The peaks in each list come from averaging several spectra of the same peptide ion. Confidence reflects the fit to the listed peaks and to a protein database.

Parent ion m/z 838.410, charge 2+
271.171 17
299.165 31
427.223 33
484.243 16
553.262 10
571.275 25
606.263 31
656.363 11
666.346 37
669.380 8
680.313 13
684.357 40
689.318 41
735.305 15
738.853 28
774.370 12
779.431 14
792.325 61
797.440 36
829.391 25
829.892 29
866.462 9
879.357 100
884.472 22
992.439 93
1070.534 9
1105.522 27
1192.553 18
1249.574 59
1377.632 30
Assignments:
| m/z | ion |
|---|---|
| 606.26 | y6 |
| 735.31 | y7 |
| 792.33 | y8 |
| 879.36 | y9 |
| 992.44 | y10 |
| 1105.52 | y11 |
| 553.26 | y11++ |
| 1192.55 | y12 |
| 1249.57 | y13 |
| 1377.63 | y14 |
| 689.32 | y14++ |
| 738.85 | y15++ |
| 774.37 | y16++ |
| 299.17 | b4 |
| 427.22 | b5 |
| 484.24 | b6 |
| 571.28 | b7 |
| 684.36 | b8 |
| 797.44 | b9 |
| 884.47 | b10 |
| 1070.53 | b12 |
| 680.31 | y14-H2O++ |
| 666.35 | b8-H2O |
| 779.43 | b9-H2O |
| 866.46 | b10-H2O |
| 271.17 | a4 |
| 656.36 | a8 |
| 829.39 | prec-H2O++ |
| 829.89 | prec-NH3++ |
Putative IDs:
1) GAAVQGSILSGEGGDETK	secure
Mods: none | Elemental formula: C68H114N20O29 | Share of listed intensity explained: 99% | Residues whose order the peaks leave open: G1-A2, G13-K18

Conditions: Material from Zea mays was analysed. Fragmentation type: CID.